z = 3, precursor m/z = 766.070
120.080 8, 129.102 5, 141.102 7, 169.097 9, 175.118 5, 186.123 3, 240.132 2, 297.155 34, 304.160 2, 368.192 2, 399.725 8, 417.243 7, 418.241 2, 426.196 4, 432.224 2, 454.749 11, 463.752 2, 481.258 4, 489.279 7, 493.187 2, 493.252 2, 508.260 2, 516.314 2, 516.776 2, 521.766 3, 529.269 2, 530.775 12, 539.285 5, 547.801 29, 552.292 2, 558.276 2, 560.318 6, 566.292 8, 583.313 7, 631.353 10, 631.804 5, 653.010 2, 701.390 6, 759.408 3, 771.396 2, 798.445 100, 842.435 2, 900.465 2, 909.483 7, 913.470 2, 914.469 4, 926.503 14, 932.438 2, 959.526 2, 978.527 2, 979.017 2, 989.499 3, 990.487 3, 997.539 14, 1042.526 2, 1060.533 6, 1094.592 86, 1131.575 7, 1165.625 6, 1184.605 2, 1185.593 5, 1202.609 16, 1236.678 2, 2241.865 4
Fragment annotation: 120.080: F immonium | 141.102: int AP-CO | 169.097: int AP | 175.118: y1 | 240.132: int AAP | 297.155: int PAQ | 304.160: y2 | 368.192: int APAQ | 399.725: y7^2 | 417.243: y3 | 418.241: int KAFA | 426.196: b4-H2O | 454.749: y8-H2O^2 | 463.752: y8^2 | 516.314: y4 | 521.766: b10-H2O^2 | 530.775: b10^2 | 539.285: y10-NH3^2 | 547.801: y10^2 | 566.292: b11^2 | 583.313: y11^2 | 701.390: y6 | 771.396: b7 | 798.445: y7 | 909.483: y8-NH3 | 926.503: y8 | 989.499: b9 | 997.539: y9 | 1042.526: b10-H2O | 1060.533: b10 | 1094.592: y10 | 1131.575: b11 | 1165.625: y11 | 1184.605: b12-H2O | 1185.593: b12-NH3 | 1202.609: b12
Top hit: ENSLQKAFAAAAPAQPGQVLER [near certain, 99%]
Elemental formula: C100H162N30O32
Theoretical neutral mass: 2295.1971 Da
Share of listed intensity explained: 83%
Bonds covered: 13 of 21
Protein: Uncharacterized protein C8orf74 (C8orf74, Q6P047)
Position in protein: 194-215
Residues whose order the peaks leave open: E1-A7, F8-A9, G17-Q18

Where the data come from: This sample is of Homo sapiens origin. The proteins were cleaved with trypsin. Fragmentation technique: HCD.